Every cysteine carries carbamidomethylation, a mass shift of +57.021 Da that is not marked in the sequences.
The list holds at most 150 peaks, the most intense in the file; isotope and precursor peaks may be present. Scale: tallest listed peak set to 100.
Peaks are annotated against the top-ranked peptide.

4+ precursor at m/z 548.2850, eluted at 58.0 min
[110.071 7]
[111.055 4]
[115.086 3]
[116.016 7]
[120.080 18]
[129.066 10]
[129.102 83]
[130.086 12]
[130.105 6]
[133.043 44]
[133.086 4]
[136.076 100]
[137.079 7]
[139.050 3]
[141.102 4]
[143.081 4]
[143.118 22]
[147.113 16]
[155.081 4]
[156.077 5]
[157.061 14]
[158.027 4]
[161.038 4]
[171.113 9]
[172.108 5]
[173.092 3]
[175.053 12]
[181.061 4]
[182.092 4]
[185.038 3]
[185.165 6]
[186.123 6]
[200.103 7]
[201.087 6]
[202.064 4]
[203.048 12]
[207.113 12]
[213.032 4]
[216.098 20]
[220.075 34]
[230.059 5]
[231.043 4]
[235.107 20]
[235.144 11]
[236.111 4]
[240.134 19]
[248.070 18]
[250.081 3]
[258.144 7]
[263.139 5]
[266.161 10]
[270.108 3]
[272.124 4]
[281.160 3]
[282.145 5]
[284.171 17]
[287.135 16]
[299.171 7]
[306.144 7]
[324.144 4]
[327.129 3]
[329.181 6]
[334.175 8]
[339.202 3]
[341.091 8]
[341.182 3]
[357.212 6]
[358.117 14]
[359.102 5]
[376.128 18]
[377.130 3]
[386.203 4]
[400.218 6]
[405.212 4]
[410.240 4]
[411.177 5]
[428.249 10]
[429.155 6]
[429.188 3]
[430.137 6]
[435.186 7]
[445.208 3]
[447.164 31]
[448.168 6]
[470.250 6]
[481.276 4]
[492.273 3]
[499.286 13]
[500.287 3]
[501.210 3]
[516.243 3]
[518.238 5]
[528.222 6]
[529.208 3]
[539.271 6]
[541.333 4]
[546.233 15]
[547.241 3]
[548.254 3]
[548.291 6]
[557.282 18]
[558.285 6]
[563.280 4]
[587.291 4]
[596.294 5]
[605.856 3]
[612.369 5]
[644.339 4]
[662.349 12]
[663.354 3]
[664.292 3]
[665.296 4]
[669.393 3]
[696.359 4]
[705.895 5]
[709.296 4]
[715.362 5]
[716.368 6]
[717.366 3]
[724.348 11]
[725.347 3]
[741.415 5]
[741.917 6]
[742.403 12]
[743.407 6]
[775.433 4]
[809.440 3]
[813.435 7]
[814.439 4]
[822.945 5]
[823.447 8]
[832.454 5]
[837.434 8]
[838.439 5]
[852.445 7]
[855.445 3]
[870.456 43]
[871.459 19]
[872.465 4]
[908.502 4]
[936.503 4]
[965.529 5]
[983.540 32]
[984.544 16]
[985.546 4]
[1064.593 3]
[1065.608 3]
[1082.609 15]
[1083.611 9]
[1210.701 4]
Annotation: 147.11 -> y1, 284.17 -> y2, 470.25 -> y3, 557.28 -> y4, 742.40 -> y6, 813.44 -> y7, 870.46 -> y8, 983.54 -> y9, 492.27 -> y9^2, 1082.61 -> y10, 1210.70 -> y11, 605.86 -> y11^2, 705.90 -> y13^2, 741.42 -> y14^2, 822.95 -> y15^2, 248.07 -> b2, 376.13 -> b3, 447.16 -> b4, 546.23 -> b5, 709.30 -> b6, 129.10 -> y1-18, 130.09 -> y1-17, 266.16 -> y2-18, 539.27 -> y4-18, 852.45 -> y8-18, 965.53 -> y9-18, 1064.59 -> y10-18, 230.06 -> b2-18, 358.12 -> b3-18, 359.10 -> b3-17, 429.16 -> b4-18, 430.14 -> b4-17, 528.22 -> b5-18, 529.21 -> b5-17, 133.04 -> a1, 220.08 -> a2, 518.24 -> a5, 115.09 -> internal-AA-28, 129.07 -> internal-GA, 143.08 -> internal-AA, 143.12 -> internal-AV-28, 171.11 -> internal-AV, 172.11 -> internal-QA-28, 173.09 -> internal-AE-28, 186.12 -> internal-GK, 200.10 -> internal-QA, 201.09 -> internal-AE, 207.11 -> internal-YA-28, 216.10 -> internal-SQ, 235.11 -> internal-YA, 235.14 -> internal-VY-28, 240.13 -> internal-EK-18, 258.14 -> internal-EK, 263.14 -> internal-VY, 272.12 -> internal-AAE, 287.14 -> internal-SQA, 299.17 -> internal-QAV, 306.14 -> internal-YAA, 324.14 -> internal-WH, 329.18 -> internal-AEK, 334.18 -> internal-AVY, 339.20 -> internal-EKV-18, 357.21 -> internal-EKV, 386.20 -> internal-SQAV, 400.22 -> internal-AAEK, 405.21 -> internal-AVYA, 411.18 -> internal-SWH, 428.25 -> internal-AEKV, 435.19 -> internal-YAAE, 110.07 -> Imm-H, 136.08 -> Imm-Y, 130.11 -> y1-18+i, 137.08 -> Imm-Y+i, 236.11 -> internal-YA+i, 377.13 -> b3+i, 448.17 -> b4+i, 547.24 -> b5+i, 558.29 -> y4+i, 741.92 -> y14^2+i, 743.41 -> y6+i, 814.44 -> y7+i, 823.45 -> y15^2+i, 871.46 -> y8+i, 872.47 -> y8+2i, 984.54 -> y9+i, 985.55 -> y9+2i, 1083.61 -> y10+i
Interpretation: CSQAVYAAEKVIGAGKSWHK 0.99
Mods: only the fixed ones
Molecular formula: C97H152N28O28S
Monoisotopic mass: 2189.1052 Da
Precursor error: +2.6 ppm
Intensity explained: 76%
Bond coverage: 16 of 19
Protein's organism: Homo sapiens
Neutral mass: 2189.111 Da
Order not shown by the fragments: C1-S2, A8-E9, G15-K16

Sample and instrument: Organism of origin: Homo sapiens. The sample: clinical group: histologically normal; time: adult; material: rectum; extract: basic reversed-phase peptide fractionation; method: basic reversed-phase fractionation, LTQ Orbitrap Elite; fraction: 19. Cleavage enzyme: trypsin. Ions fragmented via HCD.